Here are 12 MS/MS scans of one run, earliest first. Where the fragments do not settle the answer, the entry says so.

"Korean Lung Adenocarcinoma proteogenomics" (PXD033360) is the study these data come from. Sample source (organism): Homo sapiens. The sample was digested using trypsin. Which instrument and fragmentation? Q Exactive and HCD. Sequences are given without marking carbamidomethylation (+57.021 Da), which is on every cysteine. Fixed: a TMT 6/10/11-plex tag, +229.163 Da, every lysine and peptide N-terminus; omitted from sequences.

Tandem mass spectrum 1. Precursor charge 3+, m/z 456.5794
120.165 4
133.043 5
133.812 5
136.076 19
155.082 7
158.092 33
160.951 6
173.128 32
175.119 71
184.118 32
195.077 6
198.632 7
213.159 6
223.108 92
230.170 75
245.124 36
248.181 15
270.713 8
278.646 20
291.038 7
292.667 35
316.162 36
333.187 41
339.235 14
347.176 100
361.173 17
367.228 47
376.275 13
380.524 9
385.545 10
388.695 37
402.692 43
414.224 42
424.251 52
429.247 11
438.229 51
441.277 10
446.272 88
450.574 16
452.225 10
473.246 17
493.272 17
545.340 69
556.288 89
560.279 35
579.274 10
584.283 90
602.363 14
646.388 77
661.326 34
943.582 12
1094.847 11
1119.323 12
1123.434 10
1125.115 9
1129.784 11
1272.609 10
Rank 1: HGCHTVIASR picked at isotope +1
Estimated confidence: almost certain
Backbone bonds with an ion: 8 of 9 | From protein: Peroxisomal 2,4-dienoyl-CoA reductase [(3E)-enoyl-CoA-producing] (DECR2, Q9NUI1) | Species: Homo sapiens | Residues whose order the peaks leave open: A8-S9
Peak annotations:
120.165 4 n/a
133.043 5 imm C(cam)
133.812 5 n/a
136.076 19 n/a
155.082 7 n/a
158.092 33 y1-NH3
160.951 6 n/a
173.128 32 n/a
175.119 71 y1
184.118 32 b1 2+
195.077 6 n/a
198.632 7 n/a
213.159 6 internal VI
223.108 92 n/a
230.170 75 tag ion
245.124 36 y2-NH3
248.181 15 n/a
270.713 8 n/a
278.646 20 n/a
291.038 7 n/a
292.667 35 n/a
316.162 36 y3-NH3
333.187 41 y3
339.235 14 a1
347.176 100 n/a
361.173 17 b4 2+
367.228 47 b1
376.275 13 n/a
380.524 9 n/a
385.545 10 n/a
388.695 37 n/a
402.692 43 b5-H2O 2+
414.224 42 n/a
424.251 52 b2
429.247 11 y4-NH3
438.229 51 n/a
441.277 10 n/a
446.272 88 y4
450.574 16 prec-NH3 3+
452.225 10 b6-H2O 2+
473.246 17 n/a
493.272 17 n/a
545.340 69 y5
556.288 89 a3
560.279 35 n/a
579.274 10 n/a
584.283 90 b3
602.363 14 n/a
646.388 77 y6
661.326 34 n/a
943.582 12 n/a
1094.847 11 n/a
1119.323 12 n/a
1123.434 10 n/a
1125.115 9 n/a
1129.784 11 n/a
1272.609 10 n/a

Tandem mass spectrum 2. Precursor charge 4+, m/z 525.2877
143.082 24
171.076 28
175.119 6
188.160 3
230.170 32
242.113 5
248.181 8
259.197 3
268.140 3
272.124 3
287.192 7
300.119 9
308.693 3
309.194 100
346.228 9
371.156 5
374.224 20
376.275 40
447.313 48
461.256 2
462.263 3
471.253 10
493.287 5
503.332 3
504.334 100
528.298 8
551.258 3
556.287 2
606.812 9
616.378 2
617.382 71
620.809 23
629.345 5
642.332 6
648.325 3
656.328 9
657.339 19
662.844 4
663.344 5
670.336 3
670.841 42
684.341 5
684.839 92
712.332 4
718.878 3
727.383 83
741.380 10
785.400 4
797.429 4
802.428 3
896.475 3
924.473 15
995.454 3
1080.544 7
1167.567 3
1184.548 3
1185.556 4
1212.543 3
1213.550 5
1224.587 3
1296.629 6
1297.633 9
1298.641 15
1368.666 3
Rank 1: GSPGEAGRP[+15.9949]GEAGLP[+15.9949]GAK
Estimated confidence: more likely than not
Peak annotations:
143.082 24 internal P[+15.9949]G-CO
171.076 28 internal P[+15.9949]G
175.119 6 n/a
188.160 3 n/a
230.170 32 tag ion
242.113 5 internal SPG
248.181 8 n/a
259.197 3 a1
268.140 3 n/a
272.124 3 n/a
287.192 7 b1
300.119 9 internal P[+15.9949]GE
308.693 3 n/a
309.194 100 y4 2+
346.228 9 a2
371.156 5 internal SPGE
374.224 20 b2
376.275 40 y1
447.313 48 y2
461.256 2 n/a
462.263 3 n/a
471.253 10 b8 2+
493.287 5 n/a
503.332 3 n/a
504.334 100 y3
528.298 8 b4
551.258 3 n/a
556.287 2 b10 2+
606.812 9 n/a
616.378 2 n/a
617.382 71 y4
620.809 23 b11 2+
629.345 5 a5
642.332 6 n/a
648.325 3 n/a
656.328 9 b12 2+
657.339 19 b5
662.844 4 n/a
663.344 5 n/a
670.336 3 n/a
670.841 42 n/a
684.341 5 n/a
684.839 92 b13 2+
712.332 4 n/a
718.878 3 n/a
727.383 83 n/a
741.380 10 b14 2+
785.400 4 b7
797.429 4 n/a
802.428 3 n/a
896.475 3 n/a
924.473 15 b8-NH3
995.454 3 n/a
1080.544 7 n/a
1167.567 3 n/a
1184.548 3 n/a
1185.556 4 n/a
1212.543 3 n/a
1213.550 5 n/a
1224.587 3 n/a
1296.629 6 n/a
1297.633 9 n/a
1298.641 15 n/a
1368.666 3 b13

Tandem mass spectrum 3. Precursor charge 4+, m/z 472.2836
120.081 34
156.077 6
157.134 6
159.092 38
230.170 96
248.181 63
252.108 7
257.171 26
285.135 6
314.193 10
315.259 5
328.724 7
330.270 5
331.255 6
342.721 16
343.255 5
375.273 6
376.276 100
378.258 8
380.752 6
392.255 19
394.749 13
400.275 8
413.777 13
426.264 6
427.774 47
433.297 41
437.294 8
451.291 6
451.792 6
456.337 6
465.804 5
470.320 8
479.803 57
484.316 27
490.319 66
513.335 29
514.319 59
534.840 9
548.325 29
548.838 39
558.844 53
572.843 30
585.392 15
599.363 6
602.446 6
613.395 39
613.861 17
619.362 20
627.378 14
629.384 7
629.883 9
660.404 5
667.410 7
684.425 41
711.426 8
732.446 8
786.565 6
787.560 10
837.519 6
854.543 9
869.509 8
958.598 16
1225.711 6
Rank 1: RGLQVALEEFHK picked at isotope +1
Estimated confidence: almost certain
Backbone bonds with an ion: 8 of 11 | From protein: Retinoic acid receptor responder protein 2 (RARRES2, Q99969) | Species: Homo sapiens | Residues whose order the peaks leave open: R1-Q4
Peak annotations:
120.081 34 imm F
156.077 6 n/a
157.134 6 n/a
159.092 38 n/a
230.170 96 tag ion
248.181 63 n/a
252.108 7 n/a
257.171 26 y2 2+
285.135 6 n/a
314.193 10 n/a
315.259 5 n/a
328.724 7 n/a
330.270 5 n/a
331.255 6 n/a
342.721 16 b4 2+
343.255 5 n/a
375.273 6 n/a
376.276 100 y1
378.258 8 n/a
380.752 6 n/a
392.255 19 b5 2+
394.749 13 n/a
400.275 8 n/a
413.777 13 n/a
426.264 6 b2-NH3
427.774 47 b6 2+
433.297 41 n/a
437.294 8 n/a
451.291 6 n/a
451.792 6 n/a
456.337 6 n/a
465.804 5 n/a
470.320 8 n/a
479.803 57 n/a
484.316 27 b7 2+
490.319 66 n/a
513.335 29 y2
514.319 59 n/a
534.840 9 n/a
548.325 29 n/a
548.838 39 b8 2+
558.844 53 n/a
572.843 30 n/a
585.392 15 n/a
599.363 6 n/a
602.446 6 n/a
613.395 39 n/a
613.861 17 n/a
619.362 20 n/a
627.378 14 n/a
629.384 7 n/a
629.883 9 n/a
660.404 5 y3
667.410 7 b4-NH3
684.425 41 n/a
711.426 8 n/a
732.446 8 n/a
786.565 6 n/a
787.560 10 n/a
837.519 6 b6-NH3
854.543 9 b6
869.509 8 n/a
958.598 16 n/a
1225.711 6 b9

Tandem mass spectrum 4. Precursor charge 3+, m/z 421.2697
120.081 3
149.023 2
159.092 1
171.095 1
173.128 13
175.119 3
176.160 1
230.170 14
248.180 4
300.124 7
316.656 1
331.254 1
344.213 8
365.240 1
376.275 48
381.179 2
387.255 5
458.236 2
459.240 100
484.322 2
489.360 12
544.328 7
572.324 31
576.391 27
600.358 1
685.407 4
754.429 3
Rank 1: NDLISIK picked at isotope +1
Estimated confidence: almost certain
Backbone bonds with an ion: 6 of 6 | From protein: Protein NOXP20 (FAM114A1, Q8IWE2) | Species: Homo sapiens | Residues whose order the peaks leave open: none
Peak annotations:
120.081 3 n/a
149.023 2 n/a
159.092 1 n/a
171.095 1 n/a
173.128 13 n/a
175.119 3 n/a
176.160 1 n/a
230.170 14 tag ion
248.180 4 n/a
300.124 7 n/a
316.656 1 n/a
331.254 1 n/a
344.213 8 b1
365.240 1 n/a
376.275 48 y1
381.179 2 n/a
387.255 5 n/a
458.236 2 n/a
459.240 100 b2
484.322 2 n/a
489.360 12 y2
544.328 7 a3
572.324 31 b3
576.391 27 y3
600.358 1 n/a
685.407 4 b4
754.429 3 b5-H2O

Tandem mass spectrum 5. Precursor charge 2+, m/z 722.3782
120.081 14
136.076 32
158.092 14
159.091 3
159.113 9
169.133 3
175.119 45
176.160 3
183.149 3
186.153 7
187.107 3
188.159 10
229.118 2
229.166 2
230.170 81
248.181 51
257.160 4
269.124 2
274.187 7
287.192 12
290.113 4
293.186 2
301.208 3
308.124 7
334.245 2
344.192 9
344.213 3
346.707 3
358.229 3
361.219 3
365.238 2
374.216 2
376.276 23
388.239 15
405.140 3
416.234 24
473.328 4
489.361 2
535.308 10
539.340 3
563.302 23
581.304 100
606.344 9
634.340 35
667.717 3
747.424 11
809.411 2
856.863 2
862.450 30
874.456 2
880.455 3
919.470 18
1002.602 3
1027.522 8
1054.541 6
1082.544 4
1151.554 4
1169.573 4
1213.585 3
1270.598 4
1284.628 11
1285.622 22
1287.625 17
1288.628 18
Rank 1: GEFAIDGYSVR picked at isotope +1
Estimated confidence: almost certain
Backbone bonds with an ion: 10 of 10 | From protein: Src kinase-associated phosphoprotein 2 (SKAP2, O75563) | Species: Homo sapiens | Residues whose order the peaks leave open: none
Peak annotations:
120.081 14 imm F
136.076 32 imm Y
158.092 14 y1-NH3
159.091 3 n/a
159.113 9 internal SV-CO
169.133 3 n/a
175.119 45 y1
176.160 3 n/a
183.149 3 n/a
186.153 7 n/a
187.107 3 internal SV
188.159 10 n/a
229.118 2 internal ID
229.166 2 n/a
230.170 81 tag ion
248.181 51 n/a
257.160 4 y2-NH3
269.124 2 n/a
274.187 7 y2
287.192 12 b1
290.113 4 internal GYS-H2O
293.186 2 n/a
301.208 3 n/a
308.124 7 internal GYS
334.245 2 n/a
344.192 9 y3-NH3
344.213 3 n/a
346.707 3 n/a
358.229 3 n/a
361.219 3 y3
365.238 2 n/a
374.216 2 n/a
376.276 23 n/a
388.239 15 a2
405.140 3 n/a
416.234 24 b2
473.328 4 n/a
489.361 2 n/a
535.308 10 a3
539.340 3 n/a
563.302 23 b3
581.304 100 y5
606.344 9 a4
634.340 35 b4
667.717 3 n/a
747.424 11 b5
809.411 2 y7
856.863 2 n/a
862.450 30 b6
874.456 2 n/a
880.455 3 y8
919.470 18 b7
1002.602 3 n/a
1027.522 8 y9
1054.541 6 a8
1082.544 4 b8
1151.554 4 b9-H2O
1169.573 4 b9
1213.585 3 n/a
1270.598 4 n/a
1284.628 11 n/a
1285.622 22 n/a
1287.625 17 n/a
1288.628 18 n/a

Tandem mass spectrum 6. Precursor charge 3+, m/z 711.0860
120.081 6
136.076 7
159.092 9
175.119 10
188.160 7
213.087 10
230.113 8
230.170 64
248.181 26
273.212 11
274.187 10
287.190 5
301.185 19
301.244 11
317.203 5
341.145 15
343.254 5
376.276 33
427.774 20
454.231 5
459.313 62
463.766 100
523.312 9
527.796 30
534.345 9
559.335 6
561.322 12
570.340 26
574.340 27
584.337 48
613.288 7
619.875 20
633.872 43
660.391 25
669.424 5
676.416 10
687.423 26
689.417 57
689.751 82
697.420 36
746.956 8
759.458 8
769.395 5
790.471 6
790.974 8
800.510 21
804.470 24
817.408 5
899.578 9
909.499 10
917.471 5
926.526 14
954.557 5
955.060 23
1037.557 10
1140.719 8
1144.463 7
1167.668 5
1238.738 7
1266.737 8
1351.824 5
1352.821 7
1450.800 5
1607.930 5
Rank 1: GTGRIPDQLVILDM[+15.9949]K picked at isotope +1
Estimated confidence: almost certain
Backbone bonds with an ion: 9 of 14 | From protein: Transmembrane emp24 domain-containing protein 10 (TMED10, P49755) | Species: Homo sapiens | Residues whose order the peaks leave open: T2-R4, I5-D7
Peak annotations:
120.081 6 n/a
136.076 7 n/a
159.092 9 n/a
175.119 10 n/a
188.160 7 n/a
213.087 10 n/a
230.113 8 n/a
230.170 64 tag ion
248.181 26 n/a
273.212 11 n/a
274.187 10 n/a
287.190 5 b1
301.185 19 b4 2+
301.244 11 n/a
317.203 5 n/a
341.145 15 internal PDQ
343.254 5 n/a
376.276 33 y1
427.774 20 n/a
454.231 5 internal IPDQ
459.313 62 y2-CH4SO
463.766 100 b7 2+
523.312 9 y2
527.796 30 b8 2+
534.345 9 n/a
559.335 6 n/a
561.322 12 n/a
570.340 26 n/a
574.340 27 y3-CH4SO
584.337 48 b9 2+
613.288 7 n/a
619.875 20 n/a
633.872 43 b10 2+
660.391 25 n/a
669.424 5 n/a
676.416 10 n/a
687.423 26 y4-CH4SO
689.417 57 prec-CH4SO 3+
689.751 82 prec-CH4SO 3+ iso1
697.420 36 b5-NH3
746.956 8 b12 2+
759.458 8 n/a
769.395 5 n/a
790.471 6 n/a
790.974 8 n/a
800.510 21 y5-CH4SO
804.470 24 b13 2+
817.408 5 n/a
899.578 9 y6-CH4SO
909.499 10 b7-NH3
917.471 5 n/a
926.526 14 b7
954.557 5 n/a
955.060 23 n/a
1037.557 10 b8-NH3
1140.719 8 y8-CH4SO
1144.463 7 n/a
1167.668 5 b9
1238.738 7 a10
1266.737 8 b10
1351.824 5 n/a
1352.821 7 n/a
1450.800 5 n/a
1607.930 5 b13

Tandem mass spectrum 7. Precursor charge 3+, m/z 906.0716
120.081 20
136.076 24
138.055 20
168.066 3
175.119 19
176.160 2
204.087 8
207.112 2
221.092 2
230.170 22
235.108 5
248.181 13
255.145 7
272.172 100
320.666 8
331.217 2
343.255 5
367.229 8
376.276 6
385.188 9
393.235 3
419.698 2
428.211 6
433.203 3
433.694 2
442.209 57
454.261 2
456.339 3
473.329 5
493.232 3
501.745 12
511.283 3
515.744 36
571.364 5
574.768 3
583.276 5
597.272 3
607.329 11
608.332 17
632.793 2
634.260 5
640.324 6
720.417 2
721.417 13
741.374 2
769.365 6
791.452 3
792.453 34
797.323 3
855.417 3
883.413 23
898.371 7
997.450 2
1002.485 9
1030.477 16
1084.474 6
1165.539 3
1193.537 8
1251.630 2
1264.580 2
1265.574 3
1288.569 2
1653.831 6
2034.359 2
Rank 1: HSGEENFYAYGFSVTYSCDPR picked at isotope +1
Estimated confidence: almost certain
Backbone bonds with an ion: 17 of 20 | From protein: C4b-binding protein alpha chain (C4BPA, P04003) | Species: Homo sapiens | Residues whose order the peaks leave open: G11-F12, S17-D19
Peak annotations:
120.081 20 imm F
136.076 24 imm Y
138.055 20 n/a
168.066 3 n/a
175.119 19 y1
176.160 2 n/a
204.087 8 n/a
207.112 2 internal YA-CO
221.092 2 internal YG
230.170 22 tag ion
235.108 5 internal YA
248.181 13 n/a
255.145 7 y2-NH3
272.172 100 y2
320.666 8 b4 2+
331.217 2 n/a
343.255 5 n/a
367.229 8 b1
376.276 6 n/a
385.188 9 b5 2+
393.235 3 n/a
419.698 2 n/a
428.211 6 n/a
433.203 3 b6-H2O 2+
433.694 2 b6-NH3 2+
442.209 57 b6 2+
454.261 2 b2
456.339 3 n/a
473.329 5 n/a
493.232 3 n/a
501.745 12 n/a
511.283 3 b3
515.744 36 b7 2+
571.364 5 n/a
574.768 3 n/a
583.276 5 n/a
597.272 3 b8 2+
607.329 11 n/a
608.332 17 n/a
632.793 2 b9 2+
634.260 5 y5
640.324 6 b4
720.417 2 n/a
721.417 13 n/a
741.374 2 a5
769.365 6 b5
791.452 3 n/a
792.453 34 n/a
797.323 3 y6
855.417 3 a6
883.413 23 b6
898.371 7 y7
997.450 2 y8
1002.485 9 a7
1030.477 16 b7
1084.474 6 y9
1165.539 3 n/a
1193.537 8 b8
1251.630 2 n/a
1264.580 2 b9
1265.574 3 b9 iso1
1288.569 2 y11
1653.831 6 n/a
2034.359 2 n/a

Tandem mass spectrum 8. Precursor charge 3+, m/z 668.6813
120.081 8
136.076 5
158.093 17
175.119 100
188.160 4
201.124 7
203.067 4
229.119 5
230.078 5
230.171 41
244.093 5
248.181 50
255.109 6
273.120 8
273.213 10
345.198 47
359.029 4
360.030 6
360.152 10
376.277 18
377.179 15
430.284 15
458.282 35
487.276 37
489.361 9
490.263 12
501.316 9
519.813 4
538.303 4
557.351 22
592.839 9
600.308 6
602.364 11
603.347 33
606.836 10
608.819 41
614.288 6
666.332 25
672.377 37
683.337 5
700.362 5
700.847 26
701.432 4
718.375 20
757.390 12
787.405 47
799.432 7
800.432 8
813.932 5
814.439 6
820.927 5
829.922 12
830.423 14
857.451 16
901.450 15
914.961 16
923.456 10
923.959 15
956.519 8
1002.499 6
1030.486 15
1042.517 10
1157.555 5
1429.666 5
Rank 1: DIVDDNEVRDLISDR picked at isotope +1
Estimated confidence: almost certain
Backbone bonds with an ion: 13 of 14 | From protein: AT-rich interactive domain-containing protein 2 (ARID2, Q68CP9) | Species: Homo sapiens | Residues whose order the peaks leave open: V8-R9
Peak annotations:
120.081 8 n/a
136.076 5 n/a
158.093 17 y1-NH3
175.119 100 y1
188.160 4 n/a
201.124 7 internal IS
203.067 4 internal SD
229.119 5 internal EV
230.078 5 internal DN
230.171 41 tag ion
244.093 5 internal NE
248.181 50 n/a
255.109 6 n/a
273.120 8 y2-NH3
273.213 10 n/a
345.198 47 b1
359.029 4 n/a
360.030 6 n/a
360.152 10 y3-NH3
376.277 18 n/a
377.179 15 y3
430.284 15 a2
458.282 35 b2
487.276 37 y8 2+
489.361 9 n/a
490.263 12 y4
501.316 9 n/a
519.813 4 n/a
538.303 4 n/a
557.351 22 b3
592.839 9 n/a
600.308 6 y10-NH3 2+
602.364 11 n/a
603.347 33 y5
606.836 10 n/a
608.819 41 y10 2+
614.288 6 n/a
666.332 25 y11 2+
672.377 37 b4
683.337 5 n/a
700.362 5 y6-H2O
700.847 26 b10 2+
701.432 4 n/a
718.375 20 y6
757.390 12 b11 2+
787.405 47 b5
799.432 7 n/a
800.432 8 n/a
813.932 5 b12 2+
814.439 6 b12 2+ iso1
820.927 5 n/a
829.922 12 y14 2+
830.423 14 y14 2+ iso1
857.451 16 b13 2+
901.450 15 b6
914.961 16 b14 2+
923.456 10 n/a
923.959 15 n/a
956.519 8 y8-NH3
1002.499 6 a7
1030.486 15 b7
1042.517 10 n/a
1157.555 5 n/a
1429.666 5 y12-NH3

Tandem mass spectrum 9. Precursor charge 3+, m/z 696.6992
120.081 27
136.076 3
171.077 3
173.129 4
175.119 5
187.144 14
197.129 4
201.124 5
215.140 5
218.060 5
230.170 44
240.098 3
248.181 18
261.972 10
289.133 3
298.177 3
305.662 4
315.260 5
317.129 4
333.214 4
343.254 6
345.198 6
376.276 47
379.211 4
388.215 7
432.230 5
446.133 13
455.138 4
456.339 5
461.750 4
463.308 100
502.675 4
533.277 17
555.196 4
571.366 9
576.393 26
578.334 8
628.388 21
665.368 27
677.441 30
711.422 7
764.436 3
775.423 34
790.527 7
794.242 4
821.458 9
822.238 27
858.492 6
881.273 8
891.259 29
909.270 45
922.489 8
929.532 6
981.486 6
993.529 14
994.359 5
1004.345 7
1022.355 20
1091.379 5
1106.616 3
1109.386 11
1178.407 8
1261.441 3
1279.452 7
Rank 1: ILDGM[+15.9949]FAICGVSDSK picked at isotope +1
Estimated confidence: highly likely
Backbone bonds with an ion: 14 of 14 | From protein: Histidine--tRNA ligase, cytoplasmic (HARS1, P12081) | Species: Homo sapiens | Residues whose order the peaks leave open: none
Peak annotations:
120.081 27 imm F
136.076 3 n/a
171.077 3 n/a
173.129 4 n/a
175.119 5 n/a
187.144 14 n/a
197.129 4 n/a
201.124 5 n/a
215.140 5 n/a
218.060 5 internal CG
230.170 44 tag ion
240.098 3 n/a
248.181 18 n/a
261.972 10 n/a
289.133 3 n/a
298.177 3 n/a
305.662 4 n/a
315.260 5 a1
317.129 4 internal CGV
333.214 4 n/a
343.254 6 b1
345.198 6 n/a
376.276 47 y1
379.211 4 n/a
388.215 7 n/a
432.230 5 n/a
446.133 13 n/a
455.138 4 n/a
456.339 5 b2
461.750 4 n/a
463.308 100 y2
502.675 4 n/a
533.277 17 n/a
555.196 4 n/a
571.366 9 b3
576.393 26 n/a
578.334 8 y3
628.388 21 b4
665.368 27 y4
677.441 30 n/a
711.422 7 b5-CH4SO
764.436 3 y5
775.423 34 b5
790.527 7 n/a
794.242 4 n/a
821.458 9 y6
822.238 27 n/a
858.492 6 b6-CH4SO
881.273 8 n/a
891.259 29 n/a
909.270 45 n/a
922.489 8 b6
929.532 6 b7-CH4SO
981.486 6 y7
993.529 14 b7
994.359 5 n/a
1004.345 7 n/a
1022.355 20 n/a
1091.379 5 n/a
1106.616 3 b8
1109.386 11 n/a
1178.407 8 n/a
1261.441 3 n/a
1279.452 7 n/a

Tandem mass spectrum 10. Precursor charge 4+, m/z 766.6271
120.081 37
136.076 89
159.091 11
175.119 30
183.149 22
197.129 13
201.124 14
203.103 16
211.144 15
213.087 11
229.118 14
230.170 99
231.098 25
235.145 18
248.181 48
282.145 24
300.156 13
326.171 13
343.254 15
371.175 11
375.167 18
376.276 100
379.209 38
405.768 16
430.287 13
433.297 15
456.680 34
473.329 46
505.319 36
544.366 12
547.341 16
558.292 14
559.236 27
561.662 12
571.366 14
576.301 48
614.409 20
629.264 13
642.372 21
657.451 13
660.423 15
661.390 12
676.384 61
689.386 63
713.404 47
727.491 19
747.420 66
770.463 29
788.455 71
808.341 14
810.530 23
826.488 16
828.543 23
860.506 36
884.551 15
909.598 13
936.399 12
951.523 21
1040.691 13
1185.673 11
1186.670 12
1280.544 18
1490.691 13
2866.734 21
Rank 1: AMGSIVYVTEIDPICALQACM[+15.9949]DGFR picked at isotope +1
Estimated confidence: more likely than not
Alternative assignments: AMGSIVYVTEIDP[+15.9949]ICALQACMDGFR picked at isotope +1 [less likely]
These differ only in where the modification sits.
From protein: Adenosylhomocysteinase 3 (AHCYL2, Q96HN2) | Species: Homo sapiens
Peak annotations for the leading candidate:
120.081 37 imm F
136.076 89 imm Y
159.091 11 n/a
175.119 30 y1
183.149 22 n/a
197.129 13 n/a
201.124 14 n/a
203.103 16 n/a
211.144 15 n/a
213.087 11 n/a
229.118 14 n/a
230.170 99 tag ion
231.098 25 n/a
235.145 18 n/a
248.181 48 n/a
282.145 24 n/a
300.156 13 n/a
326.171 13 internal IDP
343.254 15 n/a
371.175 11 internal PIC
375.167 18 n/a
376.276 100 n/a
379.209 38 y3
405.768 16 n/a
430.287 13 n/a
433.297 15 n/a
456.680 34 n/a
473.329 46 n/a
505.319 36 n/a
544.366 12 n/a
547.341 16 n/a
558.292 14 b4-H2O
559.236 27 n/a
561.662 12 n/a
571.366 14 n/a
576.301 48 b4
614.409 20 n/a
629.264 13 n/a
642.372 21 n/a
657.451 13 n/a
660.423 15 n/a
661.390 12 a5
676.384 61 n/a
689.386 63 b5
713.404 47 n/a
727.491 19 n/a
747.420 66 n/a
770.463 29 n/a
788.455 71 b6
808.341 14 y7-CH4SO
810.530 23 n/a
826.488 16 n/a
828.543 23 n/a
860.506 36 n/a
884.551 15 n/a
909.598 13 n/a
936.399 12 y8-CH4SO
951.523 21 b7
1040.691 13 n/a
1185.673 11 n/a
1186.670 12 n/a
1280.544 18 y11-CH4SO
1490.691 13 y13-CH4SO
2866.734 21 n/a

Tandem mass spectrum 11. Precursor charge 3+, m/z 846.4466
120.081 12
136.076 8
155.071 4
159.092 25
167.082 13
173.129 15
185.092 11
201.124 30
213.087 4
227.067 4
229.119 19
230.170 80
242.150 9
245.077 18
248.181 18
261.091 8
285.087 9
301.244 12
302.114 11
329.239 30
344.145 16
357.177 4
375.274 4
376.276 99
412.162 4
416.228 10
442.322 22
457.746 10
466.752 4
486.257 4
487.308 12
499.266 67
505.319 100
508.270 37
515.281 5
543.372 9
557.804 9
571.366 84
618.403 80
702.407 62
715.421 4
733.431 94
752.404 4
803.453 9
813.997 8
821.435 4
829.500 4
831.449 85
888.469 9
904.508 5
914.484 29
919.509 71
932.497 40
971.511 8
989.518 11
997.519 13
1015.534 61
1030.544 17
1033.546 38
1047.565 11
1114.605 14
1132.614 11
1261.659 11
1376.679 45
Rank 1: VLEMETTVEDLQWDIEK picked at isotope +1
Estimated confidence: almost certain
Backbone bonds with an ion: 16 of 16 | From protein: E3 ubiquitin-protein ligase BRE1B (RNF40, O75150) | Species: Homo sapiens | Residues whose order the peaks leave open: none
Peak annotations:
120.081 12 n/a
136.076 8 n/a
155.071 4 n/a
159.092 25 imm W
167.082 13 n/a
173.129 15 internal TV-CO
185.092 11 n/a
201.124 30 internal TV
213.087 4 n/a
227.067 4 internal ED-H2O
229.119 19 internal VE
230.170 80 tag ion
242.150 9 internal LQ
245.077 18 internal ED
248.181 18 n/a
261.091 8 internal EM
285.087 9 n/a
301.244 12 a1
302.114 11 internal WD
329.239 30 b1
344.145 16 internal VED
357.177 4 internal DLQ
375.274 4 n/a
376.276 99 y1
412.162 4 n/a
416.228 10 n/a
442.322 22 b2
457.746 10 n/a
466.752 4 n/a
486.257 4 n/a
487.308 12 y2-H2O
499.266 67 n/a
505.319 100 y2
508.270 37 n/a
515.281 5 y6-H2O 2+
543.372 9 a3
557.804 9 n/a
571.366 84 b3
618.403 80 y3
702.407 62 b4
715.421 4 y4-H2O
733.431 94 y4
752.404 4 y10 2+
803.453 9 a5
813.997 8 n/a
821.435 4 n/a
829.500 4 n/a
831.449 85 b5
888.469 9 n/a
904.508 5 a6
914.484 29 b6-H2O
919.509 71 y5
932.497 40 b6
971.511 8 n/a
989.518 11 n/a
997.519 13 n/a
1015.534 61 b7-H2O
1030.544 17 y6-NH3
1033.546 38 b7
1047.565 11 y6
1114.605 14 b8-H2O
1132.614 11 b8
1261.659 11 b9
1376.679 45 b10

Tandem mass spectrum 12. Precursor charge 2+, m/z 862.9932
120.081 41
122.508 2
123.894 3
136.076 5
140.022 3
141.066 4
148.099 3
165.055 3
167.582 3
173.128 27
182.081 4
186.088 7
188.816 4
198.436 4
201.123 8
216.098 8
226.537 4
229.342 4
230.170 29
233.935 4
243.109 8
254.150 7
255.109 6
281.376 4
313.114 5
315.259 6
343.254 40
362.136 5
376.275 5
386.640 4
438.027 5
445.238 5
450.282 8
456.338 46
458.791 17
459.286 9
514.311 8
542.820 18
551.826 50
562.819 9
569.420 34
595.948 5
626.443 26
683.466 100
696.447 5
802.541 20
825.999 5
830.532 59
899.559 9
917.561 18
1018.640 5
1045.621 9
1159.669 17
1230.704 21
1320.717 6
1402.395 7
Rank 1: IILGGFSQGGALSLY
Estimated confidence: almost certain
Backbone bonds with an ion: 11 of 14 | From protein: Acyl-protein thioesterase 1 (LYPLA1, O75608) | Species: Homo sapiens | Cleavage: one end was not made by the enzyme | Residues whose order the peaks leave open: L12-L14
Peak annotations:
120.081 41 imm F
122.508 2 n/a
123.894 3 n/a
136.076 5 imm Y
140.022 3 n/a
141.066 4 n/a
148.099 3 n/a
165.055 3 n/a
167.582 3 n/a
173.128 27 internal LS-CO
182.081 4 y1
186.088 7 internal QG
188.816 4 n/a
198.436 4 n/a
201.123 8 internal LS
216.098 8 internal SQ
226.537 4 n/a
229.342 4 n/a
230.170 29 tag ion
233.935 4 n/a
243.109 8 internal QGG
254.150 7 n/a
255.109 6 n/a
281.376 4 n/a
313.114 5 n/a
315.259 6 a1
343.254 40 b1
362.136 5 n/a
376.275 5 n/a
386.640 4 n/a
438.027 5 n/a
445.238 5 n/a
450.282 8 n/a
456.338 46 b2
458.791 17 n/a
459.286 9 n/a
514.311 8 n/a
542.820 18 n/a
551.826 50 n/a
562.819 9 n/a
569.420 34 b3
595.948 5 n/a
626.443 26 b4
683.466 100 b5
696.447 5 n/a
802.541 20 a6
825.999 5 n/a
830.532 59 b6
899.559 9 b7-H2O
917.561 18 b7
1018.640 5 n/a
1045.621 9 b8
1159.669 17 b10
1230.704 21 b11
1320.717 6 n/a
1402.395 7 n/a